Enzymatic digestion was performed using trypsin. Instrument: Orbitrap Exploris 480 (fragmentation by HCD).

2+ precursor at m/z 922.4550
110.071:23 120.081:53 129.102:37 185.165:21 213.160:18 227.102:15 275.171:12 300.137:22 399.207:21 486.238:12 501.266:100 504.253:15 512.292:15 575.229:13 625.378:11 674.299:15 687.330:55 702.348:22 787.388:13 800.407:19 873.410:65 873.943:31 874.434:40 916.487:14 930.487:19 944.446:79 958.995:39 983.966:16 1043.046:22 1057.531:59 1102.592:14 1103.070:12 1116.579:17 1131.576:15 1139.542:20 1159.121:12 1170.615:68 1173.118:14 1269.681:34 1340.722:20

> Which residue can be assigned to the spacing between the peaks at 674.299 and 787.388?
Here the gap is 113.089, a match for leucine or isoleucine (L/I) with its residue mass of 113.084.

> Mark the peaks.
y2 +QK 275.171
y4 +PE 501.266
y6 +GE 687.330
y7 +W 873.410
y8 +A 944.446
y9 +L 1057.531
y10 +L 1170.615
y11 +V 1269.681
y12 +A 1340.722
b6 575.229
b7 +V 674.299
b8 +L 787.388
y1-H2O 129.102
int. VL-CO 185.165
int. VL 213.160
int. EP 227.102
int. PMA 300.137
int. PMAV 399.207
int. PMAVL 512.292
int. PMAVLL 625.378

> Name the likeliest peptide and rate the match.
GMSPMAVLLAWGEPEQK (confident)

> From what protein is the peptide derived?
Lipoprotein (Amuc_0897, B2UQJ5), residues 55 to 71.

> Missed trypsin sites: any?
None present.

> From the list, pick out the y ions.
y2, y4, y6, y7, y8, y9, y10, y11 and y12.